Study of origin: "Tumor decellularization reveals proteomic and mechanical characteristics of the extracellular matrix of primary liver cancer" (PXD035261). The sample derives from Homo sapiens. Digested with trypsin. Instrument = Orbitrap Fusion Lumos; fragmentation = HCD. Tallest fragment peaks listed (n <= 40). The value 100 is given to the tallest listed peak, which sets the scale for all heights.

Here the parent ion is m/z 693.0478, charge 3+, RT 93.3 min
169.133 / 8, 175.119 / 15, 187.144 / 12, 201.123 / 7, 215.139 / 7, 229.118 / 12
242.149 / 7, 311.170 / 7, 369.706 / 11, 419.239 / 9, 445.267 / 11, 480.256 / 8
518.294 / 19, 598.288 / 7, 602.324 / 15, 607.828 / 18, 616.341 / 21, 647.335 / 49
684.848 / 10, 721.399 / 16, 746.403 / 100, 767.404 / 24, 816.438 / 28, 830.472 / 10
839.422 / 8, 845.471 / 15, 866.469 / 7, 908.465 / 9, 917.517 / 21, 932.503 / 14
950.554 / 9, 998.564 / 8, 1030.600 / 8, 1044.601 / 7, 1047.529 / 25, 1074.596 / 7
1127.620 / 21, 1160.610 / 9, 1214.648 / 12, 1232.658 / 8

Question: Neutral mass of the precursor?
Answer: 2076.122 Da; that is (m/z − 1.00728) times 3.

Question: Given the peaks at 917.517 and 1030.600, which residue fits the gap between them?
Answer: That is a gap of 113.083, so it matches leucine or isoleucine (L/I) (residue mass 113.084).

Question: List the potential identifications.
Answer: LGALQHTPVLDSVVEETLR (99%)

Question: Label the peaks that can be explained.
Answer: 175.12 y(1), 518.29 y(4), 647.34 y(5), 746.40 y(6), 845.47 y(7), 932.50 y(8), 1047.53 y(9), 1160.61 y(10), 242.15 b(3), 721.40 b(7), 917.52 b(9), 1030.60 b(10), 1232.66 b(12), 1127.62 b(11)-H2O, 1214.65 b(12)-H2O, 607.83 b(12)-H2O++, 187.14 internal-TL-CO, 201.12 internal-LD-CO, 215.14 internal-TL, 229.12 internal-LD, 480.26 internal-LQHT

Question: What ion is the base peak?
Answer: It is y(6) at m/z 746.403: the last 6 residues (VEETLR), charge 1+.

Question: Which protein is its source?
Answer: 7-alpha-hydroxycholest-4-en-3-one 12-alpha-hydroxylase (CYP8B1, Q9UNU6), residues 331 to 349.

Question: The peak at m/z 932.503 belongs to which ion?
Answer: It is y(8) at m/z 932.503: the last 8 residues (SVVEETLR), charge 1+.